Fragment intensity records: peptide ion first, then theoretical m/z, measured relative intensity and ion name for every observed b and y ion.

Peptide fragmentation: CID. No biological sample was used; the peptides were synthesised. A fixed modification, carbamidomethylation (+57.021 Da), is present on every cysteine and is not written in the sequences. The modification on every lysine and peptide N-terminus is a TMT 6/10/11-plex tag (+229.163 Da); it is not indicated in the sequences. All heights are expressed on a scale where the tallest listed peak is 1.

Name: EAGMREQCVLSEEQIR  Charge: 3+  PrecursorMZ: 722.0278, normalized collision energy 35
874.463 (1.00) "y7"
903.456 (0.83) "b6"
938.940 (0.82) "b14++"
810.390 (0.71) "b12++"
702.352 (0.50) "b10++"
995.482 (0.45) "b15++"
761.379 (0.44) "y6"
545.304 (0.42) "y4"
645.810 (0.29) "b9++"
973.531 (0.26) "y8"
596.276 (0.24) "b8++"
359.213 (0.21) "b1"
618.312 (0.21) "b4"
416.262 (0.20) "y3"
745.868 (0.18) "b11++"
631.314 (0.17) "y10++"
674.347 (0.15) "y5"
487.271 (0.14) "b3"
867.917 (0.12) "y14++"
1133.562 (0.12) "y9"
695.835 (0.09) "y11++"
387.710 (0.08) "b5++"
452.231 (0.08) "b6++"
516.261 (0.08) "b7++"
773.886 (0.08) "y12++"
839.406 (0.08) "y13++"
1261.620 (0.08) "y10"
430.250 (0.06) "b2"
437.735 (0.06) "y7++"
774.413 (0.06) "b5"
1390.663 (0.06) "y11"
567.285 (0.05) "y9++"
1290.613 (0.05) "b9"
288.203 (0.03) "y2"
1031.514 (0.03) "b7"
1403.697 (0.03) "b10"
273.156 (0.02) "y4++"
381.193 (0.02) "y6++"
1191.545 (0.02) "b8"

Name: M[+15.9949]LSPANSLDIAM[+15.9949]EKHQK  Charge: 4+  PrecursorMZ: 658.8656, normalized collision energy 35
787.442 (1.00) "y9++"
641.393 (0.94) "y3"
729.929 (0.71) "y8++"
637.868 (0.65) "y6++"
577.322 (0.47) "b3"
673.387 (0.41) "y7++"
376.276 (0.35) "y1"
630.017 (0.35) "y12+++"
745.412 (0.29) "b5"
486.955 (0.24) "y8+++"
499.829 (0.24) "y4++"
504.334 (0.24) "y2"
564.351 (0.24) "y5++"
562.992 (0.18) "y10+++"
592.003 (0.18) "y11+++"
686.047 (0.18) "y14+++"
710.376 (0.18) "b15+++"
843.984 (0.18) "y10++"
887.500 (0.18) "y11++"
946.487 (0.18) "b7"
377.206 (0.12) "b1"
490.290 (0.12) "b2"
525.297 (0.12) "y9+++"
674.374 (0.12) "b4"
715.058 (0.12) "y15+++"
859.455 (0.12) "b6"
944.522 (0.12) "y12++"
1174.598 (0.12) "b9"
449.260 (0.06) "y7+++"
996.531 (0.06) "b14++"

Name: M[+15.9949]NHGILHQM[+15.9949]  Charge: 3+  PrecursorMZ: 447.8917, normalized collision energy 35
426.213 (1.00) "y7++"
431.171 (0.15) "y3"
524.782 (0.14) "b7++"
399.710 (0.11) "b5++"
588.811 (0.11) "b8++"
314.657 (0.10) "b3++"
544.255 (0.10) "y4"
343.168 (0.08) "b4++"
483.235 (0.08) "y8++"
714.360 (0.08) "y6"
294.112 (0.05) "y2"
377.206 (0.04) "b1"
491.249 (0.03) "b2"
166.053 (0.02) "y1"
456.252 (0.02) "b6++"
657.339 (0.02) "y5"
685.329 (0.01) "b4"
798.413 (0.01) "b5"
911.497 (0.01) "b6"

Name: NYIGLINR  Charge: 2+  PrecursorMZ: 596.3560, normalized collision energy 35
790.466 (1.00) "b5"
903.550 (0.56) "b6"
677.382 (0.53) "b4"
507.276 (0.47) "b2"
572.352 (0.46) "y5"
848.499 (0.45) "y7"
1017.593 (0.45) "b7"
685.436 (0.40) "y6"
620.361 (0.39) "b3"
344.213 (0.31) "b1"
515.330 (0.16) "y4"
175.119 (0.09) "y1"
402.246 (0.08) "y3"
343.221 (0.06) "y6++"
289.162 (0.05) "y2"
424.753 (0.02) "y7++"

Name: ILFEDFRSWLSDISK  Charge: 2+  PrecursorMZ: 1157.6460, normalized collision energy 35
847.476 (1.00) "b5"
1467.816 (0.66) "y10"
1738.900 (0.66) "b12"
576.392 (0.63) "y3"
734.411 (0.55) "y10++"
376.276 (0.50) "y1"
986.523 (0.29) "y14++"
603.407 (0.26) "b3"
929.980 (0.26) "y13++"
619.343 (0.24) "b8++"
970.012 (0.24) "b14++"
456.338 (0.21) "b2"
869.954 (0.21) "b12++"
791.925 (0.18) "y11++"
732.449 (0.16) "b4"
891.535 (0.16) "y6"
1077.614 (0.16) "y7"
343.254 (0.13) "b1"
778.451 (0.13) "y5"
856.446 (0.13) "y12++"
463.308 (0.11) "y2"
768.924 (0.11) "b10++"
1939.016 (0.11) "b14"
539.311 (0.08) "y7++"
691.419 (0.08) "y4"
994.545 (0.08) "b6"
1164.646 (0.08) "y8"
1536.841 (0.08) "b10"
1851.984 (0.08) "b13"
660.877 (0.05) "y9++"
712.382 (0.05) "b9++"
812.440 (0.05) "b11++"
926.496 (0.05) "b13++"
1237.678 (0.05) "b8"
1320.747 (0.05) "y9"
1423.757 (0.05) "b9"
1582.843 (0.05) "y11"
1623.873 (0.05) "b11"
1858.954 (0.05) "y13"
1972.038 (0.05) "y14"

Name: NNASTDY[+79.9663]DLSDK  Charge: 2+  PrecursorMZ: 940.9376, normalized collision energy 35
691.419 (1.00) "y4"
376.276 (0.91) "y1"
832.400 (0.74) "b6"
1049.475 (0.58) "y6"
1190.456 (0.54) "b8"
1505.599 (0.46) "b11"
529.293 (0.40) "b3"
458.256 (0.25) "b2"
1352.582 (0.22) "y9"
578.335 (0.17) "y3"
616.325 (0.16) "b4"
344.213 (0.13) "b1"
491.303 (0.13) "y2"
1164.502 (0.12) "y7"
1303.541 (0.12) "b9"
1265.550 (0.11) "y8"
1423.619 (0.11) "y10"
717.373 (0.09) "b5"
806.446 (0.08) "y5"
1075.429 (0.07) "b7"
1537.662 (0.07) "y11"
1390.573 (0.04) "b10"

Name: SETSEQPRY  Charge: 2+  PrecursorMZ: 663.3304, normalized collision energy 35
572.793 (1.00) "b8++"
891.426 (0.96) "b6"
763.367 (0.88) "b5"
563.294 (0.85) "y4"
634.325 (0.44) "b4"
880.416 (0.38) "y7"
446.245 (0.27) "b2"
435.235 (0.24) "y3"
547.292 (0.21) "b3"
317.202 (0.14) "b1"
1009.458 (0.12) "y8"
779.368 (0.11) "y6"
338.182 (0.10) "y2"
988.478 (0.09) "b7"
390.188 (0.05) "y6++"
692.336 (0.04) "y5"
346.672 (0.02) "y5++"
505.233 (0.02) "y8++"
1144.580 (0.02) "b8"

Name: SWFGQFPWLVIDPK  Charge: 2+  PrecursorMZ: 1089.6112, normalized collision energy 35
1705.894 (1.00) "b12"
473.328 (0.91) "y2"
982.498 (0.34) "b6"
835.430 (0.17) "b5"
1196.724 (0.17) "y8"
1378.715 (0.12) "b9"
1477.783 (0.12) "b10"
1590.867 (0.11) "b11"
376.276 (0.09) "y1"
1265.630 (0.06) "b8"
588.355 (0.05) "y3"
1343.792 (0.05) "y9"
650.350 (0.04) "b3"
701.440 (0.04) "y4"
800.508 (0.04) "y5"
503.282 (0.03) "b2"
707.371 (0.03) "b4"
913.592 (0.03) "y6"
1079.551 (0.03) "b7"
1528.873 (0.03) "y11"
931.514 (0.02) "y13++"
1675.941 (0.02) "y12"
1471.851 (0.01) "y10"
1802.947 (0.01) "b13"

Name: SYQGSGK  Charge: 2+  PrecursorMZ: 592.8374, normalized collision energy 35
577.351 (1.00) "y4"
868.473 (0.38) "y6"
480.266 (0.36) "b2"
608.324 (0.35) "b3"
705.409 (0.31) "y5"
317.202 (0.29) "b1"
376.276 (0.26) "y1"
433.297 (0.22) "y2"
520.329 (0.21) "y3"
665.346 (0.19) "b4"
752.378 (0.19) "b5"
434.740 (0.12) "y6++"
809.399 (0.12) "b6"
289.179 (0.09) "y4++"
353.208 (0.02) "y5++"

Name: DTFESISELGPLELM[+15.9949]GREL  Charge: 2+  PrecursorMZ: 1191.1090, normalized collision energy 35
1138.547 (1.00) "b8"
1251.631 (1.00) "b9"
722.356 (0.60) "b4"
922.472 (0.60) "b6"
1009.504 (0.60) "b7"
1130.587 (0.60) "y10"
1308.652 (0.60) "b10"
809.388 (0.40) "b5"
1073.566 (0.40) "y9"
1125.562 (0.40) "b18++"
1243.672 (0.40) "y11"
1459.746 (0.40) "y13"
1647.832 (0.40) "b13"
1061.040 (0.20) "b17++"
1659.862 (0.20) "y15"